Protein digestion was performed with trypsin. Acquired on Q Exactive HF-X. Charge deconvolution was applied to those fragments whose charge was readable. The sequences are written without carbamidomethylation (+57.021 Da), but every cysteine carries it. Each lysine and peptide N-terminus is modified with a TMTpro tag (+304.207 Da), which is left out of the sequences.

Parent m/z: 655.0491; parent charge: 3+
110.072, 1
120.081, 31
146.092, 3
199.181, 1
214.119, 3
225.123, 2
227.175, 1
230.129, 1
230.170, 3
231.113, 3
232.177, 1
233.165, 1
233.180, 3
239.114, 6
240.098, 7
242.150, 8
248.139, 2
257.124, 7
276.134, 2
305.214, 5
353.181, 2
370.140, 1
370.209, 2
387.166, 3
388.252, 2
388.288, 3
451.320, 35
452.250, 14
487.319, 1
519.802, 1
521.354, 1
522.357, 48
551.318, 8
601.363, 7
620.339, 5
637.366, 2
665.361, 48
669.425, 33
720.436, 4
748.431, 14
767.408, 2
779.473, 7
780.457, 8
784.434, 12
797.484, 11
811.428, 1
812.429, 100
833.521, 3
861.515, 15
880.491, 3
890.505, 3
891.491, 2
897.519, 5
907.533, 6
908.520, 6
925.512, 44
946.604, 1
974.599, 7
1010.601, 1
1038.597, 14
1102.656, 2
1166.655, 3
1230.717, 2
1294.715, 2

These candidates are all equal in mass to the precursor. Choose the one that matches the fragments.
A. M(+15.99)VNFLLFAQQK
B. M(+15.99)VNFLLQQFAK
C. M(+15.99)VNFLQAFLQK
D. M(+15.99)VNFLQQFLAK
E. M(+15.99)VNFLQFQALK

Select B (M(+15.99)VNFLLQQFAK). Compare the matched b and y ions: 7 for A, 12 for B, 6 for C, 7 for D and 6 for E.

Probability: 99%
Fragment annotation: 451.320 is y1 | 522.357 is y2 | 669.425 is y3 | 797.484 is y4 | 452.250 is b1 | 551.318 is b2 | 665.361 is b3 | 812.429 is b4 | 925.512 is b5 | 1038.597 is b6 | 1166.655 is b7 | 1294.715 is b8 | 779.473 is y4-H2O | 780.457 is y4-NH3 | 908.520 is y5-NH3 | 487.319 is b2-CH4SO | 601.363 is b3-CH4SO | 748.431 is b4-CH4SO | 861.515 is b5-CH4SO | 974.599 is b6-CH4SO | 1102.656 is b7-CH4SO | 1230.717 is b8-CH4SO | 637.366 is a3 | 784.434 is a4 | 897.519 is a5 | 1010.601 is a6 | 199.181 is internal LL-CO | 214.119 is internal VN | 227.175 is internal LL | 242.150 is internal LQ | 248.139 is internal QF-CO | 257.124 is internal QQ | 276.134 is internal QF | 370.209 is internal LQQ | 120.081 is imm F | 305.214 is intact tag